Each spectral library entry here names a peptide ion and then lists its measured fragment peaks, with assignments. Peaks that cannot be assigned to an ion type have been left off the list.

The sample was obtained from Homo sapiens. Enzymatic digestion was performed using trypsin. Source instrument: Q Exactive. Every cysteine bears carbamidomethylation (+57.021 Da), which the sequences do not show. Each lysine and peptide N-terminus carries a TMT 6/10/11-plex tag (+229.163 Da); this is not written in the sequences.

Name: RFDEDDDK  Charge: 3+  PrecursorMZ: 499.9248
112.087	7	imm R-NH3
120.081	32	imm F
193.639	19	b1²⁺
230.170	100	tag ion
245.077	6	int(DE)
263.102	5	int(FD)
324.686	68	b3²⁺
376.275	77	y1
386.272	6	b1
389.208	5	b4²⁺
446.721	24	b5²⁺
491.301	32	y2
504.235	16	b6²⁺
516.312	14	b2-NH3
561.748	16	b7²⁺
606.328	25	y3
631.339	61	b3-NH3
648.366	11	b3
721.355	11	y4
760.380	11	b4-NH3
850.399	6	y5
875.408	10	b5-NH3
892.433	8	b5
990.431	5	b6-NH3
1007.460	6	b6
Confidence in the match: confident

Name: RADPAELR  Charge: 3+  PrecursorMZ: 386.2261
112.087	11	imm R-NH3
158.092	17	y1-NH3
175.119	42	y1
193.639	40	b1²⁺
229.157	6	b2²⁺
230.170	27	tag ion
271.176	10	y2-NH3
286.671	100	b3²⁺
288.202	40	y2
298.139	26	int(PAE)
335.198	4	b4²⁺
417.245	8	y3
435.237	4	b6²⁺
440.281	13	b2-NH3
457.307	5	b2
488.282	10	y4
555.308	23	b3-NH3
568.307	5	y5-NH3
572.335	8	b3
585.335	46	y5
Confidence in the match: confident

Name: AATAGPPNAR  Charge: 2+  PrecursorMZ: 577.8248
112.087	6	imm R-NH3
158.092	9	y1-NH3
175.119	22	y1
230.170	100	tag ion
273.212	16	a1
301.207	15	b1
309.155	6	int(PPN)
344.249	5	a2
372.244	7	b2
380.193	5	int(PPNA)
455.281	5	b3-H2O
473.291	17	b3
537.276	11	y5-NH3
544.328	15	b4
554.305	4	y5
594.299	6	y6-NH3
601.350	54	b5
611.325	7	y6
682.364	6	y7
783.409	5	y8
854.444	7	y9
Confidence in the match: fairly confident